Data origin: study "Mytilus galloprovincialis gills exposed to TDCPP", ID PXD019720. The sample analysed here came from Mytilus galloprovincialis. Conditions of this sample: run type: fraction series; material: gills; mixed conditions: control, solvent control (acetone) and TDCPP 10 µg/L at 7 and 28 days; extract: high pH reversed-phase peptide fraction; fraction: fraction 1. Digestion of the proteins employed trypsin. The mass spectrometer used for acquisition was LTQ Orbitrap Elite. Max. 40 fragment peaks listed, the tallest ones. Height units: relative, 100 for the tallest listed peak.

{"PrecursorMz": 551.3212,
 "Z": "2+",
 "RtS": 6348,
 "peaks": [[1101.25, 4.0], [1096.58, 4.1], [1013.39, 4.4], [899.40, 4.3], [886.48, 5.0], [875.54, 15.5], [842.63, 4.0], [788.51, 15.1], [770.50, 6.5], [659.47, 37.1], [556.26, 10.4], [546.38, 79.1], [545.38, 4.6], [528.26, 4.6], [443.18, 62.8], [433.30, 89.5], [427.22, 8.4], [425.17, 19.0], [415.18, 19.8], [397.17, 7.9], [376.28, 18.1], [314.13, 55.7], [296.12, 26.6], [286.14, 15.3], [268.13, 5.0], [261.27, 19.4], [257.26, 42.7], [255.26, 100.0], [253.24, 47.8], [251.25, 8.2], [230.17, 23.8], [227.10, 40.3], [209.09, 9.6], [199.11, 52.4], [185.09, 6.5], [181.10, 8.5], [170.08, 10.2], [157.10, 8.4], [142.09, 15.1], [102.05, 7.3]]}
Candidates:
#1 TPDILEGK[TMT6plex] (confidence 60%)
#2 TPDIELGK[TMT6plex] (confidence 35%)
Two adjacent residues could be the other way round.
Fragment annotation (top candidate): {"376.28": "y(1) +K[TMT6plex]", "433.30": "y(2) +G", "788.51": "y(5) +ILE", "199.11": "b(2) +TP", "314.13": "b(3) +D", "427.22": "b(4) +I", "770.50": "y(5)-H2O", "181.10": "b(2)-H2O", "296.12": "b(3)-H2O", "286.14": "a(3)", "102.05": "imm E", "230.17": "tag ion"}